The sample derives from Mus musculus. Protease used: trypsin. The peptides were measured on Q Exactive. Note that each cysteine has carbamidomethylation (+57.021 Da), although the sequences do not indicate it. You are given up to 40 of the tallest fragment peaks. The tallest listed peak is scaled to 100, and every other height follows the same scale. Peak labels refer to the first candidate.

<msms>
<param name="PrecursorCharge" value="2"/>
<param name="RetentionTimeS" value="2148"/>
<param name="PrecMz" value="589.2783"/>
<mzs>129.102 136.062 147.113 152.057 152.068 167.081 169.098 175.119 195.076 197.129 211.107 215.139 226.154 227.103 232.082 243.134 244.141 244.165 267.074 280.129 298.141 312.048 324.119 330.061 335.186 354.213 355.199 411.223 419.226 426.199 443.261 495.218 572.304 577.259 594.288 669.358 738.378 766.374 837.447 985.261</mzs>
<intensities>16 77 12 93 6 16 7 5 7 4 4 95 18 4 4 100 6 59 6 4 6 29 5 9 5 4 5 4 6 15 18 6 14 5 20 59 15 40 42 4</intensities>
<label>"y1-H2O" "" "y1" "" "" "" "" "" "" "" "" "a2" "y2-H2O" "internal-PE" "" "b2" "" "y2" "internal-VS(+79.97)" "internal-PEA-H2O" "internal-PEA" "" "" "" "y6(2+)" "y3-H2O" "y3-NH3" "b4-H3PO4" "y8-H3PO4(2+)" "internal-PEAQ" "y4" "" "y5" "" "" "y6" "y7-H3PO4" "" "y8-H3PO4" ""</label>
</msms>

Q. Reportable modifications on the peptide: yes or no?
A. Yes - phosphorylation on S4.

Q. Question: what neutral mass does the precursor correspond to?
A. 1176.542 Da, which is the difference m/z − 1.00728 multiplied by 2.

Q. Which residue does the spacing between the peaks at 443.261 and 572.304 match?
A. Spacing 129.043 -> glutamate (E), residue mass 129.043.

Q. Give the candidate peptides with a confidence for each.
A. LEVS(+79.97)PEAQPK [firm, 99%]

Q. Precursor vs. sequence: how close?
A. Theoretical m/z = 589.2787, thus error = -0.6 ppm.

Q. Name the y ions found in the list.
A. y1, y2, y4, y5 and y6.

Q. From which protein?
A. Rab11 family-interacting protein 1 (Rab11fip1, E9Q8L9), residues 538 to 547.

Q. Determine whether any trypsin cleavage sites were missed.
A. None present.